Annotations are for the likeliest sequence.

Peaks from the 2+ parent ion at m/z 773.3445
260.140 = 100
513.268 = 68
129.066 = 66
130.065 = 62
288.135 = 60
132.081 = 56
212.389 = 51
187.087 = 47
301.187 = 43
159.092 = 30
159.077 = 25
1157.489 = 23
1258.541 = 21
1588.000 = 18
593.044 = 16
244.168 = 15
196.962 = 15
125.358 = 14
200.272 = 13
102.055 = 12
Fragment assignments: 244.17 is y2, 301.19 is y3, 513.27 is y5, 1157.49 is y12, 1258.54 is y13, 288.14 is b2, 260.14 is a2, 159.08 is int(TG), 102.06 is imm E, 159.09 is imm W
Top hit: TWTGGEQDGTPDGPK
Estimated confidence: 90%
Could also be: none
PTMs: none; Molecular formula: C65H96N18O26; Monoisotopic mass: 1544.6743 Da; Backbone bonds with an ion: 5 of 14; Source protein: Glycosyl hydrolase (H16_B2250, Q0JYZ2); Location: 155-169; Taxon: Cupriavidus necator; Residues the ladder does not order: T1-W2, G4-T10, P11-D12, P14-K15

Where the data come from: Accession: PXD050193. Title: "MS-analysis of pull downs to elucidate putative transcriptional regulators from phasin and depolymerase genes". Sample source (organism): Cupriavidus necator H16. Promoter pull-down assays with crude protein extracts of a Ralstonia eutropha (Cupriavidus necator) H16-derived PHA copolymer-producing strain were used to find putative transcriptional regulators of the phasin gene phaP1 and the depolymerase genes phaZ3 and phaZ5. Extracts came from the growth phase (24 h, basal PHA) and the PHA-accumulation phase (72 h) on canola oil. Sample details: strain: Re2058/pCB113 (derived from H16); material: promoter pull-down eluate from crude protein extract; medium: mineral salts medium with canola oil and urea; treatment: promoter DNA pull-down. Peptides were produced with trypsin as the protease. MS used: Q Exactive HF. These are deconvoluted peaks, so an ion of higher charge, the precursor included, can appear at its 1+ m/z.